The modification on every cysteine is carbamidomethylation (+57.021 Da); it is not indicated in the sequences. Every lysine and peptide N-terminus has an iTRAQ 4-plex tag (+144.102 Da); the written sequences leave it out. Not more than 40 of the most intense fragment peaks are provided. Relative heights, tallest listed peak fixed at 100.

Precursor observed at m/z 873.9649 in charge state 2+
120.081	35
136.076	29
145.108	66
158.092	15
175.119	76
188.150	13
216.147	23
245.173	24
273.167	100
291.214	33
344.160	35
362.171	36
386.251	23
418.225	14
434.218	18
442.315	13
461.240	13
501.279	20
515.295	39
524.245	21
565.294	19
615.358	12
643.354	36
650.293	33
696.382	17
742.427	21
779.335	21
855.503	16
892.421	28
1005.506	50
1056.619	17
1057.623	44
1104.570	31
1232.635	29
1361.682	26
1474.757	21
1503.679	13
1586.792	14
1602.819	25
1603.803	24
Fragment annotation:
y1	175.119
y3	434.218
y5	650.293
y6	779.335
y7	892.421
y8	1005.506
y9	1104.570
y10	1232.635
y11	1361.682
y12	1474.757
b1	273.167
b2	386.251
b3	515.295
b4	643.354
b5	742.427
b6	855.503
y1-NH3	158.092
a1	245.173
a4	615.358
whole tag	145.108
Candidate: QIEQVLIESEQMR [almost certain]
Error: +2.8 ppm
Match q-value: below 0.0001
Source protein: Dynein axonemal heavy chain 8 (Dnah8, Q91XQ0)
Protein positions: 395-407
Organism: Mus musculus

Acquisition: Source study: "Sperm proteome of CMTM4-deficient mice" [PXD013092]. Sample species: Mus musculus. The sample: material: sperm; itraq mix: Cmtm4 knockout and wild type. Cleavage enzyme: trypsin. Measurements were performed with Q Exactive as the instrument.